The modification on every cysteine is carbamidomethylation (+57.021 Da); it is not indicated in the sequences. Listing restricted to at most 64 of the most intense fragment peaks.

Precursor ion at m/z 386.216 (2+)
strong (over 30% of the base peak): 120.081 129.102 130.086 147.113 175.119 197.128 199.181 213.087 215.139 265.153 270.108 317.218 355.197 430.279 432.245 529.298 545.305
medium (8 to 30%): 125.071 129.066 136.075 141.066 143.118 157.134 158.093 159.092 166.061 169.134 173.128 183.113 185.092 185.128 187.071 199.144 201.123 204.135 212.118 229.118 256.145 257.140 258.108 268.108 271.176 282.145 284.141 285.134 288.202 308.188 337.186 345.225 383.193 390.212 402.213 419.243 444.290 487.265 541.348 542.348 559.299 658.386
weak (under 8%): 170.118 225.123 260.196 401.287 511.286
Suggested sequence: ELPDGLK, secure
Elemental formula: C34H58N8O12
Backbone bonds with an ion: 5 of 6
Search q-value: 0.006
Source protein: Uncharacterized protein (TDE_1530, Q73MH8)
Residues whose order the peaks leave open: E1-L2
Assignments:
mz,ion
129.102,y1-H2O
130.086,y1-NH3
147.113,y1
215.139,a2
225.123,b2-H2O
256.145,y5-H2O^2
260.196,y2
265.153,y5^2
270.108,int(PDG)
317.218,y3
383.193,int(LPDG)
432.245,y4
511.286,y5-H2O
529.298,y5

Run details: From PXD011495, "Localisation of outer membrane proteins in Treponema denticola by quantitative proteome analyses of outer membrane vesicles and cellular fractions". The biological source of the sample is Treponema denticola ATCC 35405. Experimental condition: strain: ATCC 35405. Digestion was done with trypsin. Mass spectrometer used: Q Exactive.